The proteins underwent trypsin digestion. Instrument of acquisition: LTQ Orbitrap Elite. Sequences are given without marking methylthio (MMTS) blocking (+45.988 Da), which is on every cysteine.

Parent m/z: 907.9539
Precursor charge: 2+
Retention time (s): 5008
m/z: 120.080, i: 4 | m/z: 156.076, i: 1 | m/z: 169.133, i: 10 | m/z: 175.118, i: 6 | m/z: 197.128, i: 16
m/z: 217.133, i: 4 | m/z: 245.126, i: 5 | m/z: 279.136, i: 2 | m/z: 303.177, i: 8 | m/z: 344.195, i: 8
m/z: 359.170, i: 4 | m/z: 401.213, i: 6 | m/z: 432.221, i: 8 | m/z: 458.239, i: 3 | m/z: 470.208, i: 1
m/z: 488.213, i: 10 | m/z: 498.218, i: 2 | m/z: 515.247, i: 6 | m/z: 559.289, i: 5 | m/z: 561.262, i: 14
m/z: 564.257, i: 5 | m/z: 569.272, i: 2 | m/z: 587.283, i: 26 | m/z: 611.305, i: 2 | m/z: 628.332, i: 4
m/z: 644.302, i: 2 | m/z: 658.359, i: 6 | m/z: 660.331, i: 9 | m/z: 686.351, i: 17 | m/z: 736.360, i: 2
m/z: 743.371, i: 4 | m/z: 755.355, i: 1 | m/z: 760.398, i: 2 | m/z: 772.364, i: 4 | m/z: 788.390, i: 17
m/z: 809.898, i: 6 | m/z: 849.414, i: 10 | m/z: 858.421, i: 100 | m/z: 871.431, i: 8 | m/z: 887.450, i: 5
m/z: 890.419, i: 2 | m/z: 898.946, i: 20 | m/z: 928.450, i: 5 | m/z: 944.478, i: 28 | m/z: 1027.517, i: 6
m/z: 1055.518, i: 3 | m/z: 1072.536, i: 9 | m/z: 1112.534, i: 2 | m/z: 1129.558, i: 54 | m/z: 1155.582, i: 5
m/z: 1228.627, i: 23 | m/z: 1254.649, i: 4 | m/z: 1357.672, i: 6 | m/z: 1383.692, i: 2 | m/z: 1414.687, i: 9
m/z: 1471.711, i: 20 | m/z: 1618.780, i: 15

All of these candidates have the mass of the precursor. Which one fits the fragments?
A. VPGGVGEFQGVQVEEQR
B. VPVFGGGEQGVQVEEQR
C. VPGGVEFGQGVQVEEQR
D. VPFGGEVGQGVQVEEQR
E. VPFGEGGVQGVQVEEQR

The answer is D, VPFGGEVGQGVQVEEQR. Looking at matched b and y ions, we get 20 for A, 20 for B, 22 for C, 31 for D and 28 for E.

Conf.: 0.99
Explained peaks: 858.421 = y16^2, 1129.558 = y10, 944.478 = y8, 587.283 = b6, 1228.627 = y11, 1471.711 = y14, 898.946 = precursor-18^2, 686.351 = b7, 788.390 = y6, 197.128 = b2, 1618.780 = y15, 561.262 = y4, 169.133 = a2, 488.213 = int(PFGGE), 849.414 = y16-18^2, 1072.536 = y9, 1414.687 = y13, 660.331 = y5, 432.221 = y3, 871.431 = b9, 344.195 = b3, 303.177 = y2, 401.213 = b4, 809.898 = y15^2, 1027.517 = b11, 175.118 = y1, 1357.672 = y12, 658.359 = a7, 887.450 = y7, 245.126 = int(PF), 1155.582 = b12, 559.289 = a6, 928.450 = b10, 217.133 = int(PF-28), 743.371 = b8, 359.170 = int(PFGG), 120.080 = immonium F, 1254.649 = b13, 458.239 = b5, 1055.518 = y9-17, 569.272 = b6-18, 736.360 = y14^2, 1383.692 = b14, 1112.534 = y10-17